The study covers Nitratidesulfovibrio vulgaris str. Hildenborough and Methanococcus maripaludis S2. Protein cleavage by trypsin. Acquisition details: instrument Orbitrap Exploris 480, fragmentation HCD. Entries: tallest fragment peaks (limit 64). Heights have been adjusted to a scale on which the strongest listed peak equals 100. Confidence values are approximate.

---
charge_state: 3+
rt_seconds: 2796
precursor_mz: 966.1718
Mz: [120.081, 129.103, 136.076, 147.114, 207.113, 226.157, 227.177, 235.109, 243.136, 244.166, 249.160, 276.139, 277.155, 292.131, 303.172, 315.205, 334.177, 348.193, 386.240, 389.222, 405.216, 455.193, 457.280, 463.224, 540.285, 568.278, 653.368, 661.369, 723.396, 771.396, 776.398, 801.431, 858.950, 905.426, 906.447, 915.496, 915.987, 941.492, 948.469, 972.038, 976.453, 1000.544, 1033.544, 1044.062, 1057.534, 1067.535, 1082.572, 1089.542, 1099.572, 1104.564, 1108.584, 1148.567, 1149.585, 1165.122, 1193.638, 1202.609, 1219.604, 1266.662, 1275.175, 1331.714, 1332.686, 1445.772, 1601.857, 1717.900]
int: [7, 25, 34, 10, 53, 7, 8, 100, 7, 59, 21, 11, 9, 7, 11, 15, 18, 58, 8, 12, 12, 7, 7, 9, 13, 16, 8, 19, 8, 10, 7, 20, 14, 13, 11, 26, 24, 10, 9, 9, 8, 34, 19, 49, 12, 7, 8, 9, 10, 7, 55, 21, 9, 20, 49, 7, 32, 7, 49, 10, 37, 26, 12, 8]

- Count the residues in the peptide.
  28 residues long.

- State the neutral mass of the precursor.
  With 1.00728 as the proton mass, (m/z − 1.00728) × 3 = 2895.494 Da.

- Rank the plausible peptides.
  AYIYGLESGLLDGVIIADKEDGFAAAPK
How sure: near certain

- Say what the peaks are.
  147.114 y_1
244.166 y_2
315.205 y_3
386.240 y_4
457.280 y_5
661.369 y_7
776.398 y_8
1033.544 y_10
1148.567 y_11
1219.604 y_12
1332.686 y_13
1445.772 y_14
723.396 y_14^2+
1601.857 y_16
801.431 y_16^2+
858.950 y_17^2+
915.496 y_18^2+
972.038 y_19^2+
1000.544 y_20^2+
1044.062 y_21^2+
1108.584 y_22^2+
1165.122 y_23^2+
1193.638 y_24^2+
1275.175 y_25^2+
1331.714 y_26^2+
235.109 b_2
348.193 b_3
568.278 b_5
1067.535 b_10
129.103 y_1-H2O
226.157 y_2-H2O
1099.572 y_22-H2O^2+
1266.662 y_25-NH3^2+
207.113 a_2
540.285 a_5
227.177 internal LL
243.136 internal LE
249.160 internal YI-CO
277.155 internal YI
334.177 internal IYG
463.224 internal YGLE
120.081 Imm-F
136.076 Imm-Y